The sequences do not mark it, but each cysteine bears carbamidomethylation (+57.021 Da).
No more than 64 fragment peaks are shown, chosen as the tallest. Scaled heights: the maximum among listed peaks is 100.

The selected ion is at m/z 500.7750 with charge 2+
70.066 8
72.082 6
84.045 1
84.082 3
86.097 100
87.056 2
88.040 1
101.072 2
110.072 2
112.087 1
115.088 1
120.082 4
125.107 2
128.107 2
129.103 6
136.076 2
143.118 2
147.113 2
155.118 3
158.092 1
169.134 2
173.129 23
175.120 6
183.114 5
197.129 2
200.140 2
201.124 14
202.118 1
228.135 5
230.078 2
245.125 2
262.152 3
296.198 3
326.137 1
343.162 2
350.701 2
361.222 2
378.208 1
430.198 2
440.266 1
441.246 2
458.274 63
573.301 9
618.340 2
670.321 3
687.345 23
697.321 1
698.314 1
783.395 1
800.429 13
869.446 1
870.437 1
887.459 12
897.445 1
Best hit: LSINDPVSR
Confidence: very high
Modifications: none; Chemical formula: C42H73N13O15; Precursor error: +0.5 ppm; Explained intensity: 88%; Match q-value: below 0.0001; Measured neutral mass: 999.535 Da; Stretches of unproven order: none
Matched peaks:
| m/z | ion |
|---|---|
| 86.097 | L/I immonium |
| 458.274 | y4 |
| 173.129 | a2 |
| 687.345 | y6 |
| 201.124 | b2 |
| 800.429 | y7 |
| 887.459 | y8 |
| 573.301 | y5 |
| 70.066 | P immonium |
| 72.082 | V immonium |
| 175.120 | y1 |
| 183.114 | b2-H2O |
| 228.135 | int. IN |
| 262.152 | y2 |
| 670.321 | y6-NH3 |
| 296.198 | b3-H2O |
| 343.162 | int. IND |
| 441.246 | y4-NH3 |
| 430.198 | int. SIND |
| 230.078 | int. ND |
| 361.222 | y3 |
| 197.129 | int. PV |
| 200.140 | int. IN-CO |
| 87.056 | N immonium |
| 169.134 | int. PV-CO |
| 245.125 | y2-NH3 |
| 783.395 | y7-NH3 |
| 112.087 | R-NH3 immonium |
| 870.437 | y8-NH3 |
| 869.446 | y8-H2O |
| 440.266 | y4-H2O |
| 88.040 | D immonium |
| 158.092 | y1-NH3 |

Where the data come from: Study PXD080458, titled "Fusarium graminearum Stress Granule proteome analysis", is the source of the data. This one is from Fusarium graminearum. Recorded for this sample: extract: stress granule-enriched fraction. Cleavage enzyme: trypsin. Tandem mass spectra were obtained on Q Exactive.